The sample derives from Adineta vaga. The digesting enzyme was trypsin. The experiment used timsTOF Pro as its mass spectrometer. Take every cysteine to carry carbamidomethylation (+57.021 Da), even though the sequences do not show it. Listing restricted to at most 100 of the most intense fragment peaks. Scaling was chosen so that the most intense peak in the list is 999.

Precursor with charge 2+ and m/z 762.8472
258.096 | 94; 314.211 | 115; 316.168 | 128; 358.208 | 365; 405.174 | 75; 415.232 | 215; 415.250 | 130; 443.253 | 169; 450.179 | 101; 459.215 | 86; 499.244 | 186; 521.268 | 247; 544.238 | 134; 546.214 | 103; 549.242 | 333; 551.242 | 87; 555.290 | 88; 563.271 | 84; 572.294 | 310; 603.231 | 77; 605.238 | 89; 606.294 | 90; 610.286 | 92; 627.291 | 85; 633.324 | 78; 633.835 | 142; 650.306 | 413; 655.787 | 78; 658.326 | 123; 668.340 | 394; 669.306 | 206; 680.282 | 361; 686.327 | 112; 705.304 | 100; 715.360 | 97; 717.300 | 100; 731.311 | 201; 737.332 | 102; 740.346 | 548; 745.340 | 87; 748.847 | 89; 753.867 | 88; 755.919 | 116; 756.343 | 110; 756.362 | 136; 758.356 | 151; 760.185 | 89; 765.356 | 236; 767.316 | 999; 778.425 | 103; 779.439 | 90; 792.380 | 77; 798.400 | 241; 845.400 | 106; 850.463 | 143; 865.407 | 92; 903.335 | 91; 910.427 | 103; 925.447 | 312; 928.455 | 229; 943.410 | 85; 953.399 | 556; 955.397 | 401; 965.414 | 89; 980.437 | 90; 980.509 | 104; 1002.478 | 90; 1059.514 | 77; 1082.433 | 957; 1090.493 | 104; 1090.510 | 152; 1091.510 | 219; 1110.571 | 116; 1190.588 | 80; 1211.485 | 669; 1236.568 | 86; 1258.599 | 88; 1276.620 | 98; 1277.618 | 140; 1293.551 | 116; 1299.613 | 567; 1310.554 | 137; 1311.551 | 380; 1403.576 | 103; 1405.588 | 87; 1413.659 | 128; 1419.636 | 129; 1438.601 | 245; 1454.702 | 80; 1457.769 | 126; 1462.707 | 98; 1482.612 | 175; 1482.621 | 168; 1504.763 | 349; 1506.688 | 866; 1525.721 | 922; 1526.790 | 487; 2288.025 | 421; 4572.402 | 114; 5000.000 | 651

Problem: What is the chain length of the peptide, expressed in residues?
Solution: Length: 12 residues.

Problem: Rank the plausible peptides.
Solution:
- TLVEEWSMVCDR | 0.99

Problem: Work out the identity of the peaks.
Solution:
314.211	b3
443.253	b4
450.179	y3
544.238	internal VEEW
549.242	y4
572.294	b5
655.787	y10++
680.282	y5
767.316	y6
845.400	b7
953.399	y7
1082.433	y8
1211.485	y9
1310.554	y10